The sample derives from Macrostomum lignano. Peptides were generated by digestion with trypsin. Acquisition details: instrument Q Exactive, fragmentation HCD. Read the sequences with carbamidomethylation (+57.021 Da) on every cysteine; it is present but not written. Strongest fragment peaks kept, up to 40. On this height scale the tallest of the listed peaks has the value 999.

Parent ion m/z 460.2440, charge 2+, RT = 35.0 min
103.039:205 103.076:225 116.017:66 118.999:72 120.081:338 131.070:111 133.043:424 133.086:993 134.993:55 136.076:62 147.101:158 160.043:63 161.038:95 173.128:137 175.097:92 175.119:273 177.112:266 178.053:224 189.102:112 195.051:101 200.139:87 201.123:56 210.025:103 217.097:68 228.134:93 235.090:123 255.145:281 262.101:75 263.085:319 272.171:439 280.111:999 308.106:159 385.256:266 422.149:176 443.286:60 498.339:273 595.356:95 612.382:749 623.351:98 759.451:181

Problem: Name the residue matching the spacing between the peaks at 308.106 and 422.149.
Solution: A residue mass of 114.043, that of asparagine (N), matches the observed gap of 114.043.

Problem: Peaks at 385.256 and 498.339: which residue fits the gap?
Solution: The difference is 113.083, which corresponds to leucine or isoleucine (L/I), residue mass 113.084.

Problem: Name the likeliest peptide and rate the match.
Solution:
  CFNILPR - 99%

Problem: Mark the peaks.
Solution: 120.081: immonium F, 133.043: a1, 175.119: y1, 200.139: int(NI-CO), 228.134: int(NI), 255.145: y2-NH3, 272.171: y2, 280.111: a2, 308.106: b2, 385.256: y3, 422.149: b3, 498.339: y4, 595.356: y5-NH3, 612.382: y5, 759.451: y6

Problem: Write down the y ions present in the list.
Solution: y1, y2, y3, y4, y5 and y6.

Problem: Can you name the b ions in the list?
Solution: b2 and b3.